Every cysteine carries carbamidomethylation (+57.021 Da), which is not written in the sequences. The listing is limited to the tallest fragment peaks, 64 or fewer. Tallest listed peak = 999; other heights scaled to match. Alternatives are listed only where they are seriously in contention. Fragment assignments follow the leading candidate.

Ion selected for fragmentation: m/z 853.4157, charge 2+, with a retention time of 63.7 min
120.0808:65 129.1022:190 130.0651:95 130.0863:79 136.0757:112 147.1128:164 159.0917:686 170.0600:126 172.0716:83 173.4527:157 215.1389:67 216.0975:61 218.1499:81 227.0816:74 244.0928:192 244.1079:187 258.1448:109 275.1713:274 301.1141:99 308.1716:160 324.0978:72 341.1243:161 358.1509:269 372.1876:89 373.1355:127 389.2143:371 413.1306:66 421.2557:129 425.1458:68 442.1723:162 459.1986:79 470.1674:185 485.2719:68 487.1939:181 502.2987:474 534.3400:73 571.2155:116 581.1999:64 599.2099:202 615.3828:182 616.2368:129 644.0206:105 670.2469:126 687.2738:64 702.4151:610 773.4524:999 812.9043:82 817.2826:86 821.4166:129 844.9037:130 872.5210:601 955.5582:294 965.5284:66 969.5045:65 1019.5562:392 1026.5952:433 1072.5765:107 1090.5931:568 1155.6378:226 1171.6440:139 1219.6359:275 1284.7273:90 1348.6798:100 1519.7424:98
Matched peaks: y1-H2O = 129.1022; y1-NH3 = 130.0863; y1 = 147.1128; imm(W) = 159.0917; GN internal = 172.0716; NE-CO internal = 216.0975; y2 = 218.1499; NE internal = 244.0928; b2 = 244.1079; y3-NH3 = 258.1448; y3 = 275.1713; GNE internal = 301.1141; b3-NH3 = 341.1243; b3 = 358.1509; y4-NH3 = 372.1876; NEE internal = 373.1355; y4 = 389.2143; a4 = 459.1986; b4-NH3 = 470.1674; y5-NH3 = 485.2719; b4 = 487.1939; y5 = 502.2987; b5-NH3 = 599.2099; y6 = 615.3828; b5 = 616.2368; b6-NH3 = 670.2469; b6 = 687.2738; y7 = 702.4151; y8 = 773.4524; b7-NH3 = 817.2826; parent-CH4SO++ = 821.4166; parent-NH3++ = 844.9037; y9 = 872.5210; y10-CH4SO = 955.5582; y10 = 1019.5562; y11-CH4SO = 1026.5952; y11-H2O = 1072.5765; y11 = 1090.5931; y12-CH4SO = 1155.6378; y12 = 1219.6359; y13 = 1348.6798; y15 = 1519.7424
Call: WGNEEAM[+15.9949]VASILNGAK (prob. 99%)
Modified residues: oxidation on M7
Monoisotopic mass: 1704.8141 Da
Matched intensity: 82%
Bond coverage: 15 of 15
Protein: Cytochrome c oxidase subunit III (ccoP, A0AA86DZ22)
Species: Sulfurospirillum multivorans
Observed mass: 1704.817 Da

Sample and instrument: Species listed for the study: Sulfurospirillum multivorans and Sulfurospirillum cavolei NBRC 109482. Recorded for this sample: material: cells; extract: crude extract, short SDS gel cleanup. The digestion used trypsin. Fragmentation: HCD; instrument: Orbitrap Fusion.